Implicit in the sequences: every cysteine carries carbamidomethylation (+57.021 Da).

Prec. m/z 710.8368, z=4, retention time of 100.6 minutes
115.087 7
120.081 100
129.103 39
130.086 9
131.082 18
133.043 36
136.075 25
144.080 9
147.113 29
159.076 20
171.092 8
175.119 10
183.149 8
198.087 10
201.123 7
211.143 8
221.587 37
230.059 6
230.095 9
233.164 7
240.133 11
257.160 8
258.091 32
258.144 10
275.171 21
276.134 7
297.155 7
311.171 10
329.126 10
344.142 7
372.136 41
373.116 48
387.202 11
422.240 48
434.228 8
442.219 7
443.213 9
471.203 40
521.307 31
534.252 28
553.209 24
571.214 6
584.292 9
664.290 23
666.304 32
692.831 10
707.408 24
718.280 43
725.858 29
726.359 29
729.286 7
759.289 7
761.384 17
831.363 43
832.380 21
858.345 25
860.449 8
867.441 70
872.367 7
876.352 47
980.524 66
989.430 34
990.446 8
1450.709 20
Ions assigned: 147.113 -> y1 +K | 275.171 -> y2 +Q | 422.240 -> y3 +F | 521.307 -> y4 +V | 707.408 -> y6 +SV | 867.441 -> y7 +C | 434.228 -> y7++ | 980.524 -> y8 +I | 1450.709 -> y12 | 725.858 -> y12++ | 761.384 -> y13++ +A | 159.076 -> b2 +AS | 729.286 -> b7 | 876.352 -> b8 +F | 989.430 -> b9 +I | 129.103 -> y1-H2O | 130.086 -> y1-NH3 | 257.160 -> y2-H2O | 258.144 -> y2-NH3 | 832.380 -> y14-H2O++ | 858.345 -> b8-H2O | 131.082 -> a2 | 230.095 -> int(PC-CO) | 258.091 -> int(PC) | 276.134 -> int(FQ) | 329.126 -> int(CAP) | 372.136 -> int(PCN) | 373.116 -> int(PCD) | 471.203 -> int(PCNV) | 571.214 -> int(PCDPT) | 120.081 -> imm F | 133.043 -> imm C(cam) | 726.359 -> y12++ isotope
Shortlist: {"ASPCDPTFILGCAPCNVICSVVFQK": 0.99}
Modified residues: only the fixed ones
Elemental formula: C123H194N32O37S4
Monoisotopic mass: 2839.3166 Da
Explained intensity: 68%
Backbone bonds with an ion: 13 of 24
From protein: Cytochrome P450 2C8 (CYP2C8, P10632)
Position in protein: 161-185

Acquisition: The sample was prepared from Homo sapiens. Experimental condition: material: liver tissue; method: LC-MS/MS, Q Exactive HF. The protein sample was treated with trypsin for digestion. Fragmented using HCD.